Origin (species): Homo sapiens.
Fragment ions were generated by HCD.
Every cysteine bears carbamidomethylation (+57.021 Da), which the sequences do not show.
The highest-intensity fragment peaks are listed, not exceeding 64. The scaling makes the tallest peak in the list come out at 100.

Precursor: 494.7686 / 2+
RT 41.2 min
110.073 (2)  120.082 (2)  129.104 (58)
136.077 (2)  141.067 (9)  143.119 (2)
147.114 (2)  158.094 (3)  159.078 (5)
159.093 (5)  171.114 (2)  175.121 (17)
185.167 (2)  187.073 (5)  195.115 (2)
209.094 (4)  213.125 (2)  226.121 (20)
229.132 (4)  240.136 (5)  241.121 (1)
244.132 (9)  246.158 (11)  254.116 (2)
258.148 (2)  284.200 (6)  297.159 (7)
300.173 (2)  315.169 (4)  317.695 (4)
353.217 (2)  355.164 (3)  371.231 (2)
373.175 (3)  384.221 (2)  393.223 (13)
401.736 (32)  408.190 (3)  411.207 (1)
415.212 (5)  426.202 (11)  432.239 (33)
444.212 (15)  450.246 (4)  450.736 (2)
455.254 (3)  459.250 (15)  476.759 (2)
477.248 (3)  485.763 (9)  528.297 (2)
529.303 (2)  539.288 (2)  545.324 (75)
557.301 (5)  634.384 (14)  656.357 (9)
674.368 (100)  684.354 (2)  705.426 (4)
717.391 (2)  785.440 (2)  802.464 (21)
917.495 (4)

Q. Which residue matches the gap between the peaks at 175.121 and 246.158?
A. The residue mass of alanine (A) is 71.037, which matches the gap of 71.037.

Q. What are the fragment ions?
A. 175.121 y1 +R, 246.158 y2 +A, 432.239 y3 +W, 545.324 y4 +L, 674.368 y5 +E, 802.464 y6 +K, 401.736 y6 2+, 917.495 y7 +D, 459.250 y7 2+, 187.073 b2 +AD, 315.169 b3 +K, 444.212 b4 +E, 557.301 b5 +L, 158.094 y1-NH3, 229.132 y2-NH3, 415.212 y3-NH3, 528.297 y4-NH3, 656.357 y5-H2O, 785.440 y6-NH3, 393.223 y6-NH3 2+, 450.246 y7-H2O 2+, 450.736 y7-NH3 2+, 297.159 b3-H2O, 426.202 b4-H2O, 539.288 b5-H2O, 159.078 a2, 529.303 a5, 485.763 parent-H2O 2+, 240.136 int. KE-H2O, 244.132 int. DK, 258.148 int. KE, 300.173 int. LW, 355.164 int. DKE-H2O, 371.231 int. KEL, 373.175 int. DKE, 159.093 immonium W

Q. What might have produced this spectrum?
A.
1. ADKELWAR | near certain, 99%

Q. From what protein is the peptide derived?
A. Unconventional prefoldin RPB5 interactor 1 (URI1, O94763), residues 206 to 213.

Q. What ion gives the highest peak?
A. The identity of the m/z 674.368 peak is y5: the last 5 residues (ELWAR), charge 1+.

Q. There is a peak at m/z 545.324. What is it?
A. m/z 545.324 represents y4, namely the last 4 residues (LWAR), charge 1+.

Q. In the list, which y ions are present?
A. y1, y2, y3, y4, y5, y6 and y7.